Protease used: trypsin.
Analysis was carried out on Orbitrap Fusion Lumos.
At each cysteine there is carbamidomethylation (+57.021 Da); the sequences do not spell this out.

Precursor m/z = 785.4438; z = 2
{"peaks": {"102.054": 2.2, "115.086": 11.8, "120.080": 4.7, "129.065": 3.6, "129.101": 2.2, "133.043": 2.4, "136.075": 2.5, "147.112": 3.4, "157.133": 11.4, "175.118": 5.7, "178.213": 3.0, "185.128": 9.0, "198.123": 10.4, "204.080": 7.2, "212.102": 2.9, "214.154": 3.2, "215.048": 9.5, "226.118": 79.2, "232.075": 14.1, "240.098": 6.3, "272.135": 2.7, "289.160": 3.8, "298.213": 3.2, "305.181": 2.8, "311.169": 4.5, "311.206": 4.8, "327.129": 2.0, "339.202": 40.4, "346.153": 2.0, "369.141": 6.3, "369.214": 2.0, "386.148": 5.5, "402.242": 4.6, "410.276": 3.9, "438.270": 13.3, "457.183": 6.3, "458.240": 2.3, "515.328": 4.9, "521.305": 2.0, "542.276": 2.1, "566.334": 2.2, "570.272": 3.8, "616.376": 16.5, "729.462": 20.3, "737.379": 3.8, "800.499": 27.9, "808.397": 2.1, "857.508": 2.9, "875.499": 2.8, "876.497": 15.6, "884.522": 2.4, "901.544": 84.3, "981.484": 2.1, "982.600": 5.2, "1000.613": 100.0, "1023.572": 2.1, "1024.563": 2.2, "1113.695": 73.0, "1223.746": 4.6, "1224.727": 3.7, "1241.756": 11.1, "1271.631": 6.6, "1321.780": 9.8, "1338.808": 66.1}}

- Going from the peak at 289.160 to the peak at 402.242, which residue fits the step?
  The residue matching the gap of 113.082 is leucine or isoleucine (L/I), residue mass 113.084.

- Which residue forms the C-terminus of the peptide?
  Arginine (R).

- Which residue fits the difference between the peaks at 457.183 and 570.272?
  With a residue mass of 113.084, leucine or isoleucine (L/I) matches the gap of 113.089.

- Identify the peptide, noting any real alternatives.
  ACPQIVTALTLLNR (prob. 99%)

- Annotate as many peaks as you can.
  1000.613,y9
901.544,y8
226.118,PQ internal
1113.695,y10
1338.808,y12
339.202,PQI internal
800.499,y7
729.462,y6
616.376,y5
232.075,b2
438.270,PQIV internal
157.133,AL-28 internal
1241.756,y11
198.123,PQ-28 internal
1321.780,y12-17
185.128,AL internal
204.080,a2
457.183,b4
175.118,y1
386.148,CPQ internal
982.600,y9-18
515.328,y4
402.242,y3
1223.746,y11-18
570.272,b5
289.160,y2
1224.727,y11-17
272.135,y2-17
133.043,immonium C(cam)
884.522,y8-17
542.276,a5

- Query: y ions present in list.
  y1, y2, y3, y4, y5, y6, y7, y8, y9, y10, y11 and y12.

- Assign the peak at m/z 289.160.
  The ion y2 accounts for m/z 289.160: the last 2 residues (NR), charge 1+.